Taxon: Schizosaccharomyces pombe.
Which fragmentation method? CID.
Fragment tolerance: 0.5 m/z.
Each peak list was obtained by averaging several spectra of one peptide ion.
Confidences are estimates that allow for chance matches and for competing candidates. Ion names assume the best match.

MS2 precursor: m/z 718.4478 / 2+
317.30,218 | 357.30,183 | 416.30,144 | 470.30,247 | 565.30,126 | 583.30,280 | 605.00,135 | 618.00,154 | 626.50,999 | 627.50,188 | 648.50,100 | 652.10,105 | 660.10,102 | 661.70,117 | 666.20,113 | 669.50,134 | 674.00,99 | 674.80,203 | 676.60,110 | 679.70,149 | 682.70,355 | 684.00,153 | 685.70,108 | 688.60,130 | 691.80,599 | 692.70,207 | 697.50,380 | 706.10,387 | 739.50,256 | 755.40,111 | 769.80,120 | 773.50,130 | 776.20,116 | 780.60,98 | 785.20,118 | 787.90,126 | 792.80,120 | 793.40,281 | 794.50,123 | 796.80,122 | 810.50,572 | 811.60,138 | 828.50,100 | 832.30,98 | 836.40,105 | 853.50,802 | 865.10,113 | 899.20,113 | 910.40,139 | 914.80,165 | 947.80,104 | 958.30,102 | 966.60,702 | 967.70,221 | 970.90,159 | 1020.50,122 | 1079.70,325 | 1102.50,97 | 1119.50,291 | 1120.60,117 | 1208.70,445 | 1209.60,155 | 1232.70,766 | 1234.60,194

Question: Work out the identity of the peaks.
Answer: [(317.30, "y3"), (416.30, "y4"), (626.50, "y6"), (739.50, "y7"), (853.50, "y8"), (966.60, "y9"), (1079.70, "y10"), (1208.70, "y11"), (605.00, "y11^2"), (357.30, "b3"), (470.30, "b4"), (583.30, "b5"), (697.50, "b6"), (810.50, "b7"), (1020.50, "b9"), (1232.70, "b11"), (565.30, "b5-H2O"), (793.40, "b7-NH3"), (627.50, "y6 iso1"), (794.50, "b7-NH3 iso1"), (811.60, "b7 iso1"), (967.70, "y9 iso1"), (1209.60, "y11 iso1")]

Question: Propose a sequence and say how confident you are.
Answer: NIEILNIPIVLGK
Probability correct: 99%
Runners-up: none in contention